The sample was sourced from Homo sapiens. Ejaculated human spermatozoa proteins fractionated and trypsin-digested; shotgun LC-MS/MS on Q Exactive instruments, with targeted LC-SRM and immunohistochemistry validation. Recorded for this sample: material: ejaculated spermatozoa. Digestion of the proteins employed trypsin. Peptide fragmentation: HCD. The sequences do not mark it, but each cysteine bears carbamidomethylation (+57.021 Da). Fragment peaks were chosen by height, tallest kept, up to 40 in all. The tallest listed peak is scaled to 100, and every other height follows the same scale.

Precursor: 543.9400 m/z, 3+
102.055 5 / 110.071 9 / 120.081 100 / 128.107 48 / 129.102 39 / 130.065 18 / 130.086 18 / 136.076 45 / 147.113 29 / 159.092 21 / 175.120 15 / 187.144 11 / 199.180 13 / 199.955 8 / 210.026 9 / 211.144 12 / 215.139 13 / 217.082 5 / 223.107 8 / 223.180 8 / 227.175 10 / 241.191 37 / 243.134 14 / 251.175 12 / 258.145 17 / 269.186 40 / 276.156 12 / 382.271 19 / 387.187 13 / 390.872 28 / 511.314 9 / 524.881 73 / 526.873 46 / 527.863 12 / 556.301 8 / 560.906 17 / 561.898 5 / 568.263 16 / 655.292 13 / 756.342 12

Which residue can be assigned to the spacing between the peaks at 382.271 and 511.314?
The gap equals 129.043 and corresponds to glutamate (E), which has a residue mass of 129.043.

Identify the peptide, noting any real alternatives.
(ac)-LLLEFTDTSYEEK (confidence 0.90)

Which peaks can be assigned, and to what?
imm(F) (120.081); a1 (128.107); imm(Y) (136.076); b2 (269.186); y1-18 (129.102); a2 (241.191); y1 (147.113); b3 (382.271); y1-17 (130.086); y2-18 (258.145); y4 (568.263); int(LE) (243.134); int(LE-28) (215.139); y5 (655.292); y3-18 (387.187); int(LL-28) (199.180); y6 (756.342); y2 (276.156); b2-18 (251.175); int(LL) (227.175); b4 (511.314); int(TD) (217.082); imm(E) (102.055)

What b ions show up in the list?
b2, b3 and b4.